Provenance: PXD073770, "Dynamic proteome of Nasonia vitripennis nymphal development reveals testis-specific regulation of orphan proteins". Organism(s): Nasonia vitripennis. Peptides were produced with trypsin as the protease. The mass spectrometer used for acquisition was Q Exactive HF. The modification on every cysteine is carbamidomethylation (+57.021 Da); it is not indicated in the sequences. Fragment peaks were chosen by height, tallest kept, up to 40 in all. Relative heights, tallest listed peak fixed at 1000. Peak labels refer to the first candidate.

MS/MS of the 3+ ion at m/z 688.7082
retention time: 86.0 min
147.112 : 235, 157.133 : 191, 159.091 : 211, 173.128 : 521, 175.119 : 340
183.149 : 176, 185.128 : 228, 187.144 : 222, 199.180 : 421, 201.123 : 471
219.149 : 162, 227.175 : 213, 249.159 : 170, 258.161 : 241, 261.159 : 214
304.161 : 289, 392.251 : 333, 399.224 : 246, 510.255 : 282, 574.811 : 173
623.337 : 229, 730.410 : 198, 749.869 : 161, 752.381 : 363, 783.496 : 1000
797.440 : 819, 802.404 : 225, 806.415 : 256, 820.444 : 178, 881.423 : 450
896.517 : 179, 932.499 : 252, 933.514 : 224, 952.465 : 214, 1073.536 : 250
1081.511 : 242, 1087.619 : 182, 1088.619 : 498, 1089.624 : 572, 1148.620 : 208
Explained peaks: y1 147.112, a2 173.128, b2 201.123, y7++ 392.251, internal-PPSLD 510.255, internal-PPSLDL 623.337, y7 783.496, y17++ 932.499
Candidates: {"SLPPSLDLEEAEPLELLAK": "60%", "something else": "40%"}